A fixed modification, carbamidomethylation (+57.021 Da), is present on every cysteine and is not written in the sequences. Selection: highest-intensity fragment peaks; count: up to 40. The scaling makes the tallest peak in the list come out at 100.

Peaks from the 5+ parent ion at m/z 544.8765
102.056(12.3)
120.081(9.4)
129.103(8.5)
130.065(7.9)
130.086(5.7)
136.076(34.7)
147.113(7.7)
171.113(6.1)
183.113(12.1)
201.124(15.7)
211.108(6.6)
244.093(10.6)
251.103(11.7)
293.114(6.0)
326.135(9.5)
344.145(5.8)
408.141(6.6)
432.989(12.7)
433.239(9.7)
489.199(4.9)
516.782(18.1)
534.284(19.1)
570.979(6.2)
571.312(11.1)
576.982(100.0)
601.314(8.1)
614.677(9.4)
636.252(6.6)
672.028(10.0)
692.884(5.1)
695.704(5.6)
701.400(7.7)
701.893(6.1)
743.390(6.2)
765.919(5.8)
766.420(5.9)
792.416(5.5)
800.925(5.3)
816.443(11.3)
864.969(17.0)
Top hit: EVDYEAGDIPTEWEAWIRRTRK (confidence 90%)
Modifications: none | Elemental formula: C121H182N34O38 | Monoisotopic mass: 2719.3354 Da | Explained intensity: 67% | Observed mass: 2719.346 Da | Order not fixed by the main ion series: E1-D3, Y4-E5, G7-D8, W13-R21
Ion assignments:
m/z 102.06: a1
m/z 129.10: y1-H2O
m/z 130.09: y1-NH3
m/z 136.08: immonium Y
m/z 147.11: y1
m/z 201.12: a2
m/z 211.11: b2-H2O
m/z 244.09: AGD internal
m/z 293.11: YE internal
m/z 326.14: b3-H2O
m/z 344.15: b3
m/z 408.14: DYE internal
m/z 489.20: b4-H2O
m/z 576.98: y13 3+
m/z 614.68: y14 3+
m/z 636.25: b5
m/z 672.03: y16 3+
m/z 692.88: y10-NH3 2+
m/z 695.70: y17 3+
m/z 701.40: y10 2+
m/z 765.92: y11 2+
m/z 766.42: y11 2+ isotope
m/z 816.44: y12 2+
m/z 864.97: y13 2+

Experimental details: The biological material was derived from Homo sapiens. The sample: method: Q Exactive, LC-MS/MS. Protein cleavage by trypsin. Tandem mass spectra were obtained by HCD.